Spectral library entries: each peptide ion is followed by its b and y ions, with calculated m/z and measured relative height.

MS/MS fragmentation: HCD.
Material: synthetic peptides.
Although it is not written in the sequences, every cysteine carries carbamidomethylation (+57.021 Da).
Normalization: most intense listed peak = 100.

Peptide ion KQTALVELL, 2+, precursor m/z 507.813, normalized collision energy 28
132.10	32	y1+
245.19	35	y2+
321.20	5	b6++
358.21	2	b3+
374.23	4	y3+
385.72	16	b7++
429.25	2	b4+
442.27	3	b8++
473.30	1	y4+
542.33	18	b5+
641.40	29	b6+
770.44	100	b7+
883.52	32	b8+

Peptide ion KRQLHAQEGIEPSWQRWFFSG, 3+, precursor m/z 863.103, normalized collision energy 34
163.07	16	y2+
285.20	5	b2+
310.14	7	y3+
332.21	23	b5++
367.72	29	b6++
413.26	5	b3+
431.75	41	b7++
496.28	31	b8++
524.79	100	b9++
526.35	11	b4+
581.33	34	b10++
645.85	34	b11++
663.40	30	b5+
734.44	23	b6+
799.39	12	y6+
927.45	13	y7+
973.01	6	b16++
991.54	3	b8+
1048.56	11	b9+
1113.53	10	y8+
1139.59	4	b18++
1161.65	6	b10+
1200.56	15	y9+
1290.69	11	b11+
1297.61	58	y10+
1426.65	9	y11+

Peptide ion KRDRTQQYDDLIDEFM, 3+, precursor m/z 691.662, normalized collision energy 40
150.06	29	y1+
285.20	2	b2+
297.13	14	y2+
329.19	1	b5++
393.22	2	b6++
400.23	4	b3+
457.25	3	b7++
538.78	2	b8++
556.33	1	b4+
596.30	25	b9++
653.81	100	b10++
710.35	24	b11++
766.89	5	b12++
824.41	47	b13++
888.93	16	b14++

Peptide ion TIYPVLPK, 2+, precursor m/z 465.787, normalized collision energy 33
147.11	42	y1+
215.14	63	b2+
244.17	100	y2+
277.19	25	y5++
357.25	32	y3+
358.72	6	y6++
456.32	8	y4+
553.37	67	y5+
687.41	4	b6+
716.43	96	y6+
829.52	4	y7+

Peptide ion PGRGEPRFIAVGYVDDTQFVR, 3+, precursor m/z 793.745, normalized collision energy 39
155.08	11	b2+
175.12	91	y1+
249.13	3	b5++
274.19	12	y2+
311.18	16	b3+
368.20	8	b4+
375.70	39	b7++
421.26	10	y3+
449.24	8	b8++
490.25	2	y8++
497.25	100	b5+
505.78	8	b9++
541.30	10	b10++
549.31	10	y4+
590.83	11	b11++
594.30	3	b6+
619.34	29	b12++
650.36	99	y5+
700.88	31	b13++
750.40	17	b7+
765.39	52	y6+
807.92	47	b15++
865.44	57	b16++
880.42	62	y7+
893.47	3	y15++
915.96	8	b17++
941.99	40	y16++
979.48	24	y8+
979.99	11	b18++
1035.03	8	y18++
1142.55	11	y9+
1199.57	43	y10+
1298.64	18	y11+
1369.67	14	y12+
1482.76	5	y13+
1629.83	4	y14+

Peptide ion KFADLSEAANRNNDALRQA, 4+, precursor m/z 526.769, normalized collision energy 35
218.11	11	y2+
276.17	7	b2+
331.68	3	b6++
347.21	16	b3+
374.21	25	y3+
396.20	1	b7++
462.23	51	b4+
487.30	44	y4+
516.25	3	b14+++
529.28	7	y9++
558.34	55	y5+
575.32	33	b5+
586.30	44	y10++
621.82	87	y11++
657.34	100	y12++
662.35	12	b6+
673.36	8	y6+
721.86	31	y13++
765.37	11	y14++
787.41	4	y7+
791.39	15	b7+
862.43	4	b8+
901.45	5	y8+

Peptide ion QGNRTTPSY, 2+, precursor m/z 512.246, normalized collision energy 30
182.08	59	y1+
186.09	2	b2+
269.11	18	y2+
329.67	7	b6++
366.17	100	y3+
378.19	9	b7++
421.71	21	b8++
456.23	3	b4+
467.21	5	y4+
557.28	6	b5+
568.26	3	y5+
658.33	81	b6+
838.41	6	y7+
842.41	24	b8+
895.43	13	y8+

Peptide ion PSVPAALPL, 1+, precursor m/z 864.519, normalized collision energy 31
185.09	21	b2+
229.15	72	y2+
284.16	47	b3+
342.24	17	y3+
381.21	19	b4+
452.25	8	b5+
523.29	100	b6+
581.37	53	y6+
636.37	92	b7+
733.42	6	b8+

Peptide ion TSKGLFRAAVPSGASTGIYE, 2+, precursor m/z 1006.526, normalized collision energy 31
148.06	4	y1+
189.09	3	b2+
311.12	68	y2+
317.18	3	b3+
374.20	3	b4+
424.21	3	y3+
481.23	3	y4+
487.29	2	b5+
516.30	3	b10++
564.83	2	b11++
582.28	6	y5+
608.35	2	b12++
634.36	1	b6+
636.86	4	b13++
669.31	3	y6+
672.38	16	b14++
715.89	9	b15++
766.41	8	b16++
790.46	6	b7+
794.93	43	b17++
851.47	23	b18++
861.49	4	b8+
912.49	1	y18++
932.53	17	b9+
933.00	5	b19++
981.45	35	y10+
1031.60	100	b10+
1080.52	2	y11+
1128.65	2	b11+
1215.68	5	b12+
1272.71	4	b13+
1343.74	12	b14+
1378.70	2	y14+
1430.78	4	b15+
1525.76	2	y15+
1531.82	2	b16+
1588.84	6	b17+
1695.87	2	y17+
1701.93	4	b18+

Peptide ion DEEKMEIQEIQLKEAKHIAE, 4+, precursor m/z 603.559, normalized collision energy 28
148.06	67	y1+
219.10	8	y2+
245.08	50	b2+
381.65	17	b6++
469.24	8	y4+
512.95	17	y13+++
550.65	8	y14+++
583.83	17	y10++
597.34	25	y5+
640.37	50	y11++
668.37	17	y6+
680.04	25	y17+++
704.89	100	y12++
723.05	58	y18+++
755.39	17	b19+++
762.30	83	b6+
766.07	8	y19+++
768.92	83	y13++
797.42	8	y7+
875.38	25	b7+
955.51	8	y16++

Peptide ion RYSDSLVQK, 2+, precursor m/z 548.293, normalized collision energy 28
147.11	34	y1+
275.17	33	y2+
361.68	4	b6++
374.24	11	y3+
411.21	7	b7++
487.32	1	y4+
522.23	31	b4+
574.36	17	y5+
609.26	16	b5+
722.35	68	b6+
776.41	2	y7+
821.42	100	b7+
939.48	2	y8+
949.47	43	b8+

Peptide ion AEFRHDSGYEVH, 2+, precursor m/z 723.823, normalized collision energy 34
156.08	100	y1+
201.09	2	b2+
255.15	19	y2+
384.19	3	y3+
422.19	2	b7++
450.70	8	b8++
504.26	7	b4+
532.23	8	b9++
596.75	16	b10++
623.78	4	y10++
641.32	2	b5+
646.29	4	b11++
756.34	14	b6+
843.37	2	b7+
900.40	6	b8+
1063.46	8	b9+
1192.50	47	b10+
1291.57	12	b11+